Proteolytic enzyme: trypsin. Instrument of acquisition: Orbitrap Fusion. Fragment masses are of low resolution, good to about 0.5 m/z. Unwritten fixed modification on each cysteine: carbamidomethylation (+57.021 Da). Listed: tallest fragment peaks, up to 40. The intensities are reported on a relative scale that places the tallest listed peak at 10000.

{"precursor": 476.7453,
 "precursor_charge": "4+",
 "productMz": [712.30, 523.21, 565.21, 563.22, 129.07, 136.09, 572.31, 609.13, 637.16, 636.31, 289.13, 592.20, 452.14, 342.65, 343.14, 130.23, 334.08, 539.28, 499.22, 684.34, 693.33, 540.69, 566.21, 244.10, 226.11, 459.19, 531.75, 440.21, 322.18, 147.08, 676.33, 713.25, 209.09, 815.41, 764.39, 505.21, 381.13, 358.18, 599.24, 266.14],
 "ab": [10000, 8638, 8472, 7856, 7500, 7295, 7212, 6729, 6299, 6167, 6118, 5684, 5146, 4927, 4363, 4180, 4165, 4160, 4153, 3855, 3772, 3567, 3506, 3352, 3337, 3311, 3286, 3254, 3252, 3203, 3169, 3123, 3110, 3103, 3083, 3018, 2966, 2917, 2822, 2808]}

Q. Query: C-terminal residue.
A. Lysine, i.e. K.

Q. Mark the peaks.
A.
147.08 y1 +K
523.21 y4 +TM[Oxidation]Q
636.31 y5 +L
764.39 y6 +K
540.69 y9 2+ +EAD
322.18 b3 +LAH
565.21 b5 +QD
712.30 b6 +F
815.41 b14 2+
129.07 y1-H2O
566.21 b5 iso1
713.25 b6 iso1

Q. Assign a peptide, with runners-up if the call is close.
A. LAHQDFLEADKLTM[Oxidation]QK
How sure: 99%